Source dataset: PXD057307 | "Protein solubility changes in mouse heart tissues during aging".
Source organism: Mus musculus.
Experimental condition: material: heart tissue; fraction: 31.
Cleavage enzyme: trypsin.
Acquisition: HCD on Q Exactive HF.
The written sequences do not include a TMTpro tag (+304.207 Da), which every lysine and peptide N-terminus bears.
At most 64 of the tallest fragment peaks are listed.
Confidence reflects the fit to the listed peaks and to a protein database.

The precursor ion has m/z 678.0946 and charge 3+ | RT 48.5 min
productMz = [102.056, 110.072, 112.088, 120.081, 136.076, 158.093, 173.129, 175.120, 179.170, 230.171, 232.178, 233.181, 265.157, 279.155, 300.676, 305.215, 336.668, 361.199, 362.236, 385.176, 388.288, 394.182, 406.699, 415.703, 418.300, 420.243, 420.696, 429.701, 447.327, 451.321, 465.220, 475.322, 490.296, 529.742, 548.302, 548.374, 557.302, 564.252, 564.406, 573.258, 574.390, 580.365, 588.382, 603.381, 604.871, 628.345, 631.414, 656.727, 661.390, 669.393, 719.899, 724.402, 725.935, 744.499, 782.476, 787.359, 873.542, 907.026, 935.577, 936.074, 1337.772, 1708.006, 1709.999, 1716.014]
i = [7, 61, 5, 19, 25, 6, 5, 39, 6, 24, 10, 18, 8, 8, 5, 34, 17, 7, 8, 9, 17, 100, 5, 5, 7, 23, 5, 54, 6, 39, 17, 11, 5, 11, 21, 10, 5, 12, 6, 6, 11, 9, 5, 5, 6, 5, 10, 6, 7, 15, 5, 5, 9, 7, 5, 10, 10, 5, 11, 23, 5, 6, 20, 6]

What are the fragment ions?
{"451.321": "y1 +K", "580.365": "y2 +E", "362.236": "b1 +G", "475.322": "b2 +L", "574.390": "b3 +V", "631.414": "b4 +G", "744.499": "b5 +I", "873.542": "b6 +E", "782.476": "b9-H2O++", "447.327": "a2", "102.056": "imm(E)", "120.081": "imm(F)", "305.215": "tag ion"}

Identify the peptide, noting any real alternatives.
GLVGIEFKEK - 99%

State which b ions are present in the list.
b1, b2, b3, b4, b5 and b6.

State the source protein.
Desmoplakin (Dsp, E9Q557), residues 2331 to 2340.

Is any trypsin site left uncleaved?
No cut occurred after K8, so the count is 1.